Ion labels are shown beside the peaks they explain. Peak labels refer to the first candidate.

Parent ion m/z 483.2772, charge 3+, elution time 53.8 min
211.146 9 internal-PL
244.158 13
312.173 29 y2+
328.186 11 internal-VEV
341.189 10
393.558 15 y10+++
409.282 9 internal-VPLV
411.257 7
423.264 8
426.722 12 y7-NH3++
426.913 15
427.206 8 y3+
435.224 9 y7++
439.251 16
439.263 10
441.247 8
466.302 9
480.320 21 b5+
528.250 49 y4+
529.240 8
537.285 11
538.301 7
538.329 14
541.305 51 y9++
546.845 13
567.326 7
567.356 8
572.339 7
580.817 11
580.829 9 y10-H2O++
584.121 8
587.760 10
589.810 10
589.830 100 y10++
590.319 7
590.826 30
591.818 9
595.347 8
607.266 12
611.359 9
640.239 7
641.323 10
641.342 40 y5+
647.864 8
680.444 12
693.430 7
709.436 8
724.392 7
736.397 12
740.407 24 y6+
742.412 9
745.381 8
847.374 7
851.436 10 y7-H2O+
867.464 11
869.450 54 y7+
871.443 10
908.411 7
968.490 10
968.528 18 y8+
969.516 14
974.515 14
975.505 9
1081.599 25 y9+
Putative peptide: LGVPLVEVITDHR
Match confidence: confident, 99%
Elemental formula: C65H110N18O19 | Theoretical neutral mass: 1446.8195 Da | Matched intensity: 52% | Bond coverage: 9 of 12 | Precursor neutral mass: 1446.810 Da

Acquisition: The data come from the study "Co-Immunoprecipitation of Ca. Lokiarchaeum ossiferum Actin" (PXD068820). The material is from Candidatus Lokiarchaeum ossiferum. Conditions of this sample: material: formaldehyde-crosslinked cell lysate; treatment: anti-Lokiactin antibody pull-down; extract: immunoprecipitation, on-bead digest. Peptides were generated by digestion with trypsin. Spectra from timsTOF HT.